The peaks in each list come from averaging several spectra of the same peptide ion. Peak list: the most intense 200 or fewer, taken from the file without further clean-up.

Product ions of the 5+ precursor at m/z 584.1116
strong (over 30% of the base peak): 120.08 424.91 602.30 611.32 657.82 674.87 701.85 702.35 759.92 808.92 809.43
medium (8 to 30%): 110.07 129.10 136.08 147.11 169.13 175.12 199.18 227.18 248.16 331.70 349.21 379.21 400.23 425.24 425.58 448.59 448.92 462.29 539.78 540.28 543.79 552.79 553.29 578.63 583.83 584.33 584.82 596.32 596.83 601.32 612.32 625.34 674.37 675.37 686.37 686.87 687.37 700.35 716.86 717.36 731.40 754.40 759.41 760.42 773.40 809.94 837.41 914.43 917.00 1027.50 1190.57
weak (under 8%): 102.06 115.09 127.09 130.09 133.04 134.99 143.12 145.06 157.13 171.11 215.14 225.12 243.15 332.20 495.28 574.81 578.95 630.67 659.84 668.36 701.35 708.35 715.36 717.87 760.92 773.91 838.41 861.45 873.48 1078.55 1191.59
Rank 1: ERPIDIHKDPVALNKYIC[+57.0215]EYLTTK [very high, 99%]
Modified residues: carbamidomethylation on C18
Elemental formula: C131H210N34O39S
Calculated mass: 2915.5215 Da
Order taken from the database: E1-D5, I6-H7
Fragment assignments:
y1: 147.11
y2: 248.16
y3: 349.21
y4: 462.29
y5: 625.34
y6: 754.40
y7: 914.43
y8: 1027.50
y9: 1190.57
y10++: 659.84
y11++: 716.86
y12++: 773.40
y13++: 808.92
b5: 611.32
b7: 861.45
b8++: 495.28
b9++: 552.79
b10++: 601.32
b12++: 686.37
b16+++: 630.67
b17+++: 668.36
y1-H2O: 129.10
y1-NH3: 130.09
y11-NH3++: 708.35
b9-H2O++: 543.79
a1: 102.06
imm. H: 110.07
imm. C(cam): 133.04
imm. Y: 136.08
b9++ M+1: 553.29
b5 M+1: 612.32
b12++ M+1: 686.87
b12++ M+2: 687.37
y11++ M+1: 717.36
y11++ M+2: 717.87
y12++ M+1: 773.91
y13++ M+1: 809.43
y13++ M+2: 809.94
y9 M+1: 1191.59

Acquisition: This sample is of Escherichia coli origin. Fragmentation mode: HCD.